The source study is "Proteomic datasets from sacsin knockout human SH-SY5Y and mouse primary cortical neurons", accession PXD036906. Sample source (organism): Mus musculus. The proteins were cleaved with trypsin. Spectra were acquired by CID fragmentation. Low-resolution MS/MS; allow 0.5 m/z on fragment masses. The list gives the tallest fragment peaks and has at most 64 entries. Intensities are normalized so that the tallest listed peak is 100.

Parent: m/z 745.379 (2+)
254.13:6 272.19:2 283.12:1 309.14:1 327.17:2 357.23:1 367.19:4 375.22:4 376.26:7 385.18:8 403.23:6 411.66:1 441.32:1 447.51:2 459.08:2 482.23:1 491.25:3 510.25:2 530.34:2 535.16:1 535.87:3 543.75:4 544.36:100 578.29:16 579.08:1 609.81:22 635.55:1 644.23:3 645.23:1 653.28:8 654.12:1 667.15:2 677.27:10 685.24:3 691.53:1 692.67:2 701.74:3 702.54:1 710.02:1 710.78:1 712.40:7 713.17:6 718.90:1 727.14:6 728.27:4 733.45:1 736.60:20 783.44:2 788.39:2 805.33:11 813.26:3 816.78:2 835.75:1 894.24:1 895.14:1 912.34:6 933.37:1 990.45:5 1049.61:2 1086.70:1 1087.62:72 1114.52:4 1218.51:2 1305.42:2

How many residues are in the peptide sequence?
Residue count: 12.

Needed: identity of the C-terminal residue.
Lysine, symbol K.

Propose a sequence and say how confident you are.
SPSMPGQQVSDK[+229.1629]
Reliability: secure, 99%

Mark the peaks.
544.36 [y(8)(2+)], 1087.62 [y(8)], 609.81 [y(9)(2+)], 736.60 [p-H2O(2+)], 578.29 [y(3)], 805.33 [y(5)], 677.27 [y(4)], 385.18 [b(4)-H2O], 653.28 [y(10)(2+)], 376.26 [y(1)], 403.23 [b(4)], 912.34 [b(9)], 254.13 [b(3)-H2O], 990.45 [y(7)], 1114.52 [b(11)], 375.22 [a(4)], 685.24 [b(7)], 491.25 [y(2)], 701.74 [y(11)(2+)], 813.26 [b(8)], 272.19 [b(3)]

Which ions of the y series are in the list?
y1, y2, y3, y4, y5, y7, y8, y9, y10 and y11.